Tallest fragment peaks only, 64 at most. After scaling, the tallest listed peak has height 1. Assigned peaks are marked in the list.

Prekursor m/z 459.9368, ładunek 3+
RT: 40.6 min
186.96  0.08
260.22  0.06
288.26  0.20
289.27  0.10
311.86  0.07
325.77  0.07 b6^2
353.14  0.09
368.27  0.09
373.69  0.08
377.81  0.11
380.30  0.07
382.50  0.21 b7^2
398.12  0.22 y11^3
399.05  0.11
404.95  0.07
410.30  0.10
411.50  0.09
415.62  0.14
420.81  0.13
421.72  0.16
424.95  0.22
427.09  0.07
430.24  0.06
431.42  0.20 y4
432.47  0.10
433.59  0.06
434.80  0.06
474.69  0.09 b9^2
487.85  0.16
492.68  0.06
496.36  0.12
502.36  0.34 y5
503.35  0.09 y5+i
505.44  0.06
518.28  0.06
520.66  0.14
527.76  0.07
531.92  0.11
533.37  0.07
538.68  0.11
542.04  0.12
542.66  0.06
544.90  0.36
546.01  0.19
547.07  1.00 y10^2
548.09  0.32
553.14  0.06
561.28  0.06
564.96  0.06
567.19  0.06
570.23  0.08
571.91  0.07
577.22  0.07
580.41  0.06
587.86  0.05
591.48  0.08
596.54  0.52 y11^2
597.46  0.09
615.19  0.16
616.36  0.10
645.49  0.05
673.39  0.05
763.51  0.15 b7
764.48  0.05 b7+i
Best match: DAVHRALIAGQVK
How sure: 99%
Chemical formula: C60H104N20O17
Calculated mass: 1376.7888 Da
Precursor error: -0.2 ppm
Share of listed intensity explained: 35%
Bonds covered: 6 of 12
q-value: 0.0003
Source protein: Elongation factor 2 (fusA, A0A558GC71)
Observed mass: 1376.789 Da

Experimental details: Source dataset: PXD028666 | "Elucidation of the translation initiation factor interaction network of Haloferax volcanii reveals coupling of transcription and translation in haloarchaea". The sample analysed here came from Haloferax volcanii. Experimental condition: material: cytoplasmic extract, nickel affinity eluate; extract: His6-tag co-affinity isolation, tryptic digest. Proteins were cut into peptides with trypsin. Acquired on LTQ Orbitrap Velos with CID. Fragment masses are of low resolution, good to about 0.5 m/z.